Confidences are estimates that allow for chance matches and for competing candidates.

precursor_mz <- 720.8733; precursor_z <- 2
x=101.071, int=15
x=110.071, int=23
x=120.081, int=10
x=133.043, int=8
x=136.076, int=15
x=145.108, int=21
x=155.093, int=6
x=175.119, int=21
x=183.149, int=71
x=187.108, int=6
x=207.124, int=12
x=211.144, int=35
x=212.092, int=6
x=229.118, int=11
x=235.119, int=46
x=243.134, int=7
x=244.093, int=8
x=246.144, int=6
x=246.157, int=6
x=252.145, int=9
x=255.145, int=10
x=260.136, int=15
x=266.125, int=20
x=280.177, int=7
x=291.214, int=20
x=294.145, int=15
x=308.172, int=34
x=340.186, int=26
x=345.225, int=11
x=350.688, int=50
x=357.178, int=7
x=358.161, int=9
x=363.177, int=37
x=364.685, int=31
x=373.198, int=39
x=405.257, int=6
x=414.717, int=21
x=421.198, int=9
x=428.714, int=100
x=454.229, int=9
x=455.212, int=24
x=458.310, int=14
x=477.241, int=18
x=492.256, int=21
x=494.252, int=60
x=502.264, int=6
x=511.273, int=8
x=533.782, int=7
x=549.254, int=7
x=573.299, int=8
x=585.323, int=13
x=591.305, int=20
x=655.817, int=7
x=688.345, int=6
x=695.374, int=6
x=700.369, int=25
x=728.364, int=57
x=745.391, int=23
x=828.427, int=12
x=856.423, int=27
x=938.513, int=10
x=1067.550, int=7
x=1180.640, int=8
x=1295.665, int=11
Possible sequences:
  (itraq4)-YWPHQPIENL (0.99)
PTMs: an iTRAQ 4-plex tag on the N-terminus | Formula: C66[13C]3H97N16[15N]O17 | Calculated mass: 1439.7319 Da | Mass error: +0.1 ppm | Bonds covered: 8 of 9 | Taxon: Mus musculus | Termini: one end was not made by the enzyme | Residues whose order the peaks leave open: N9-L10
Fragment assignments:
  428.71 b5++
  494.25 b2
  728.36 b4
  363.18 int PHQ
  308.17 b1
  856.42 b5
  340.19 int PIE
  700.37 a4
  110.07 immonium H
  145.11 whole tag
  591.31 b3
  477.24 b6++
  101.07 immonium Q
  136.08 immonium Y
  585.32 y5
  828.43 a5
  229.12 y2-NH3
  421.20 int WPH
  454.23 int PIEN
  358.16 y3-NH3
  573.30 b3-H2O
  549.25 int WPHQ
  280.18 a1
  357.18 y3-H2O
  533.78 b7++
  246.14 y2
  695.37 y6-H2O

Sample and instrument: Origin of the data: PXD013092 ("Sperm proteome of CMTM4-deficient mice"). The biological source of the sample is Mus musculus. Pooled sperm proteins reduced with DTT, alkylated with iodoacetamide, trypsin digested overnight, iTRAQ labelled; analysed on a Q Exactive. Sample details: material: sperm; itraq mix: Cmtm4 knockout and wild type. For digestion, trypsin was used. Analysis was carried out on Q Exactive.